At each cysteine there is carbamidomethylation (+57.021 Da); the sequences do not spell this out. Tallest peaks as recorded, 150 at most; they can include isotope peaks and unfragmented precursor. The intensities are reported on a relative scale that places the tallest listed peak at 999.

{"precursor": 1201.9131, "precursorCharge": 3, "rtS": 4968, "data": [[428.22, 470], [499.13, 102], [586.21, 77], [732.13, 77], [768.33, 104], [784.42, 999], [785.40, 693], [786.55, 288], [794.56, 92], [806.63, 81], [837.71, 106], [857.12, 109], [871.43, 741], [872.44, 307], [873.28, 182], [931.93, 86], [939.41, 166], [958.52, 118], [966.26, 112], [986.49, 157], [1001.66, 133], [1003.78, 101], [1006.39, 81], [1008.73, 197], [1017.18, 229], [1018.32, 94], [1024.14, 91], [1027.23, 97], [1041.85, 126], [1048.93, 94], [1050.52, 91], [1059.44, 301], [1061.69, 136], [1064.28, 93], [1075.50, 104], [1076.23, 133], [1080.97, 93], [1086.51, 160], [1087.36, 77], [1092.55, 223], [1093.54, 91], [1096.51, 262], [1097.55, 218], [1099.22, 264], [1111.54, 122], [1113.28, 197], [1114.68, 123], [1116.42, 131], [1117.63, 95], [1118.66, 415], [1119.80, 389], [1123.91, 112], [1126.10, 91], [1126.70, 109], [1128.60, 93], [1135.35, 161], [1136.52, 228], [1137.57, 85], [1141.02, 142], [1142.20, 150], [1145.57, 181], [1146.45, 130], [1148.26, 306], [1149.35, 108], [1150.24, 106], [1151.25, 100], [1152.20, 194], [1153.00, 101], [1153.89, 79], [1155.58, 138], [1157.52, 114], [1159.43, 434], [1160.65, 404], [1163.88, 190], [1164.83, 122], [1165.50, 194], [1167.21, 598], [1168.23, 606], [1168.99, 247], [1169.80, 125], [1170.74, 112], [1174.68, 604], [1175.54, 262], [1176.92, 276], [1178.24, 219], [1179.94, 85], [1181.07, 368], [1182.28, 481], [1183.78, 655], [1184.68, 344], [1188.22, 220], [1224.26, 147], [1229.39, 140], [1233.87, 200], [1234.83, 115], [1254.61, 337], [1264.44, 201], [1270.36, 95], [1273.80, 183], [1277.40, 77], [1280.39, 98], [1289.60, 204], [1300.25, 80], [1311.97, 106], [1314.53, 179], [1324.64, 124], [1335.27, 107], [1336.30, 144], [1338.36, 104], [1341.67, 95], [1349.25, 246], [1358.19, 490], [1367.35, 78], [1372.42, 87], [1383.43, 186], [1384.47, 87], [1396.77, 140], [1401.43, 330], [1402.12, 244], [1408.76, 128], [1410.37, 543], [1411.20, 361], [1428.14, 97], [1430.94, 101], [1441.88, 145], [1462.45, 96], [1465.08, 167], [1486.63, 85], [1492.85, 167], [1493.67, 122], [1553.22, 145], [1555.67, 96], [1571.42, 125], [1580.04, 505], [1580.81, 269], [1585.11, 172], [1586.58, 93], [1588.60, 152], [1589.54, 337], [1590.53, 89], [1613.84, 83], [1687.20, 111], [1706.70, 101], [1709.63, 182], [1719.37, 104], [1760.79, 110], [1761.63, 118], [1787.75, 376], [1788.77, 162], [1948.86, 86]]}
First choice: GPASSSNALPDVAFGDTTVIDDALTETSSPTSAPVGR, fairly confident
Molecular formula: C152H243N41O60
Monoisotopic mass: 3602.7224 Da
Explained intensity: 22%
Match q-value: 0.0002
Precursor neutral mass: 3602.717 Da
Order not fixed by the main ion series: G1-L9, P10-V12, A13-F14, G15-D16, T17-V19, I20-L24, T25-T27, P30-T31, P34-R37
Assigned peaks:
| m/z | ion |
|---|---|
| 428.22 | y4 |
| 586.21 | y6 |
| 768.33 | b9-NH3 |
| 784.42 | y8 |
| 871.43 | y9 |
| 872.44 | y9 13C |
| 958.52 | y10 |
| 1059.44 | y11 or y21(2+) |
| 1096.51 | b12 |
| 1097.55 | b12 13C |
| 1145.57 | y23(2+) |
| 1254.61 | y25(2+) |
| 1289.60 | y13 |
| 1358.19 | b28-H2O(2+) |
| 1367.35 | b28(2+) |
| 1410.37 | y28(2+) |
| 1486.63 | b16 |
| 1553.22 | b32(2+) |
| 1588.60 | y16 or b33(2+) |
| 1787.75 | b19 |
| 1788.77 | b19 13C |

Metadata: Protein digestion was performed with trypsin. Fragmentation: CID. MS2 resolution: low (0.5 m/z tolerance).